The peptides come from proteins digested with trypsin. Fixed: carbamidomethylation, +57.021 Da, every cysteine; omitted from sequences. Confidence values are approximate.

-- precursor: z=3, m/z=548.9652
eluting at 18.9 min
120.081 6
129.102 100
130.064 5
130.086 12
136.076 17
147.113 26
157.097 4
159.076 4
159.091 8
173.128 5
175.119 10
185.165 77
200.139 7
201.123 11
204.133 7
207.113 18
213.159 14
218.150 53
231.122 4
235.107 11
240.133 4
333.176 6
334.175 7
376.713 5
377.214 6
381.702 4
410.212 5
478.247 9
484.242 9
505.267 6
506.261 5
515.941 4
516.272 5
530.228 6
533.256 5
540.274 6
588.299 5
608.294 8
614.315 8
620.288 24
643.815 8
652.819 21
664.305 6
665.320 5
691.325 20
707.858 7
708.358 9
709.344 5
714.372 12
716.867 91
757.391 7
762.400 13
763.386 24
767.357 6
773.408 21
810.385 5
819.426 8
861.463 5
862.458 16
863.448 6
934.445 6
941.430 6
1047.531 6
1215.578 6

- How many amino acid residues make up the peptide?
  15 amino acid residues.

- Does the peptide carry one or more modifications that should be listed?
  No, none to report.

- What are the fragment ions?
  147.113 y1 +K, 218.150 y2 +A, 333.176 y3 +D, 533.256 y5 +AE, 620.288 y6 +S, 691.325 y7 +A, 819.426 y8 +K, 410.212 y8++, 934.445 y9 +D, 1047.531 y10 +L, 588.299 y11++ +Q, 652.819 y12++ +E, 716.867 y13++ +K, 478.247 y13+++, 773.408 y14++ +I, 515.941 y14+++, 213.159 b2 +VI, 714.372 b13++, 129.102 y1-H2O, 130.086 y1-NH3, 200.139 y2-H2O, 201.123 y2-NH3, 643.815 y12-H2O++, 707.858 y13-H2O++, 708.358 y13-NH3++, 185.165 a2, 159.076 int(AS), 516.272 y14+++ isotope

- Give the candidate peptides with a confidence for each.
  VIKEQLDKASAEDAK
Certainty: 99%
Other possibilities: n/a